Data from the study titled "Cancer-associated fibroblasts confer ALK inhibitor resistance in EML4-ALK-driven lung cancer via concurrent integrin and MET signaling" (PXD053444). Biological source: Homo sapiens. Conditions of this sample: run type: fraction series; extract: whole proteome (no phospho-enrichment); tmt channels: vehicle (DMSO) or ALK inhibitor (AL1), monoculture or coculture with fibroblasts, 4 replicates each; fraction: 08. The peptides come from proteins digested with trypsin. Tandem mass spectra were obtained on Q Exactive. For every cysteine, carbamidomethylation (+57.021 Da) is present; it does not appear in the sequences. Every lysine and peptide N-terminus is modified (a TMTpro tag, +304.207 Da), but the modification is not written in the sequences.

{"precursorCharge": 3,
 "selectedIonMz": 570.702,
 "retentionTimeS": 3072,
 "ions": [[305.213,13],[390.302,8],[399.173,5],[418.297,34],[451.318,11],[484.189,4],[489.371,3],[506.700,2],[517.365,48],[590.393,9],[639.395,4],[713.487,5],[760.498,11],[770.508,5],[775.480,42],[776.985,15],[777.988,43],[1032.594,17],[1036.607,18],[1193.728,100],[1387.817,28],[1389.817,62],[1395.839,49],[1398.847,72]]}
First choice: LVPVGYGIRK (very strong)
Mods: only the fixed ones
Formula: C68[13C]14H138N16[15N]4O18
Explained intensity: 40%
Cleavages seen: 5 of 9
Protein match: Elongation factor 1-delta (EEF1D, P29692)
Residues: 233-242
Species: Homo sapiens
Measured neutral mass: 1709.084 Da
Order taken from the database: P3-V4, Y6-R9
Identified fragments: 1193.73 y8; 517.37 b2; 418.30 b1; 305.21 tag ion; 760.50 y4-17; 451.32 y1; 590.39 y2-17; 390.30 a1; 713.49 b4; 770.51 b5; 489.37 a2